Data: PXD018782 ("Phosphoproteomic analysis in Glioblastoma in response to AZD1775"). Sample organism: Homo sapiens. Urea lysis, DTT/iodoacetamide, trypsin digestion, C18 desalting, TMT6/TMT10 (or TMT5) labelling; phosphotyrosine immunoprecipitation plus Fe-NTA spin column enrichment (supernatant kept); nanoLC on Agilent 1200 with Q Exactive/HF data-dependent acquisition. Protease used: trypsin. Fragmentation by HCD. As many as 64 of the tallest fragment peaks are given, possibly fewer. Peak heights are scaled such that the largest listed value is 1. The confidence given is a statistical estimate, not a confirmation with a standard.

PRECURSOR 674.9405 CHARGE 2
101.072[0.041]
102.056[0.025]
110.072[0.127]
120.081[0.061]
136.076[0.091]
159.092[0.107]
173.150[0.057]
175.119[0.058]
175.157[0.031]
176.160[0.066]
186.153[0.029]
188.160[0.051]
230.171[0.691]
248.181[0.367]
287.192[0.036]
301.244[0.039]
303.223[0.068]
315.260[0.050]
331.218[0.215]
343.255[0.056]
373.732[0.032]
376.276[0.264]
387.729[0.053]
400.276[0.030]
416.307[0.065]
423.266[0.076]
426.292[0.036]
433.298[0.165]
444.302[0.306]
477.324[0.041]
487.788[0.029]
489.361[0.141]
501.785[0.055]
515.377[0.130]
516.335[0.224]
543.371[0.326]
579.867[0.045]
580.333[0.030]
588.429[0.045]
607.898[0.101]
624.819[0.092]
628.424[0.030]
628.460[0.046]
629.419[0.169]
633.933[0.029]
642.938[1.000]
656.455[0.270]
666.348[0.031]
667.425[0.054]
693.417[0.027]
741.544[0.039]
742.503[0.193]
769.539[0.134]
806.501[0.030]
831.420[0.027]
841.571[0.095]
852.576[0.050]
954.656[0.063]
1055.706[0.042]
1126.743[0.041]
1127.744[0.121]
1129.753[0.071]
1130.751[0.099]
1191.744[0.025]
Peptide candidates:
  [+229.1629]-TLVLLM[+15.9949]GK[+229.1629] (near certain)
PTMs: a TMT 6/10/11-plex tag on the N-terminus, oxidation on M6 and a TMT 6/10/11-plex tag on K8
Molecular formula: C56[13C]8H115N11[15N]2O15S
Precursor error: +7.3 ppm
Share of listed intensity explained: 64%
Protein: Profilin-1 (PFN1, P07737)
Precursor neutral mass: 1347.866 Da
Order not shown by the fragments: none
Labelled peaks: 376.276 [y1 +K[+229.1629]], 433.298 [y2 +G], 580.333 [y3 +M[+15.9949]], 693.417 [y4 +L], 806.501 [y5 +L], 331.218 [b1 +[+229.1629]-T], 444.302 [b2 +L], 543.371 [b3 +V], 656.455 [b4 +L], 769.539 [b5 +L], 516.335 [y3-CH4SO], 629.419 [y4-CH4SO], 742.503 [y5-CH4SO], 841.571 [y6-CH4SO], 954.656 [y7-CH4SO], 426.292 [b2-H2O], 852.576 [b6-CH4SO], 303.223 [a1], 416.307 [a2], 515.377 [a3], 628.460 [a4], 741.544 [a5], 642.938 [parent-CH4SO++], 230.171 [whole tag]